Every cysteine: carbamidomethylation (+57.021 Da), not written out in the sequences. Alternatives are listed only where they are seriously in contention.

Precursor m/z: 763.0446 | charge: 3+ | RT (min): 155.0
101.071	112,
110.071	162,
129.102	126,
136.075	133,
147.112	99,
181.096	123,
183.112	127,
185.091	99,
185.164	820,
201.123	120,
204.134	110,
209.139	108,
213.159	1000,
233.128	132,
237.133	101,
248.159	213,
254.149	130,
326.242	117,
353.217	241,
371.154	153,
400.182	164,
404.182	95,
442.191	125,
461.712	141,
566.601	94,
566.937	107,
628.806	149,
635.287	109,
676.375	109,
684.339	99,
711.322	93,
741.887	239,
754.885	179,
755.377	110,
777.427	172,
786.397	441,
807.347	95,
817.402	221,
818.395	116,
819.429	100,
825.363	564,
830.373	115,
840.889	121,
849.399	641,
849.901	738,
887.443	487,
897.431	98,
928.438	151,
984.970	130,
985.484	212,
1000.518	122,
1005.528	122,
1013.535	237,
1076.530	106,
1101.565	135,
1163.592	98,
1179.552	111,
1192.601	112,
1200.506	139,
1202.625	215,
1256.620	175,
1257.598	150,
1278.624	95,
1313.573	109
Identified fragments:
immonium Q	101.071
immonium H	110.071
y(1)-H2O	129.102
immonium Y	136.075
y(1)	147.112
y(2)	204.134
a(2)	209.139
b(2)	237.133
b(8)-H2O++	404.182
b(9)++	461.712
b(12)-H2O++	635.287
b(7)	711.322
y(7)	786.397
b(8)-H2O	807.347
b(8)	825.363
y(8)	887.443
b(17)++	928.438
b(18)++	984.970
y(9)	1000.518
y(10)	1101.565
y(11)	1202.625
Shortlist:
  HVNMAGTNPYTTITPQEIN[Deamidated]GK [highly likely, 85%]
  HVNMAGTNPYTTITPQ[Deamidated]EINGK [less likely, 5%]
These differ only in where the modification sits.
Molecular formula: C98H155N27O34S; Error: +7.4 ppm; Source protein: Alpha-actinin-1 (ACTN1, P12814); Protein positions: 583-603; Organism: Homo sapiens

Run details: The sample derives from Homo sapiens. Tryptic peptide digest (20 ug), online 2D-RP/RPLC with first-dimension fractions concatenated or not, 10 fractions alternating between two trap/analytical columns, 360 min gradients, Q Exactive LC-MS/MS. Sample details: fraction: 04. Which fragmentation method? HCD.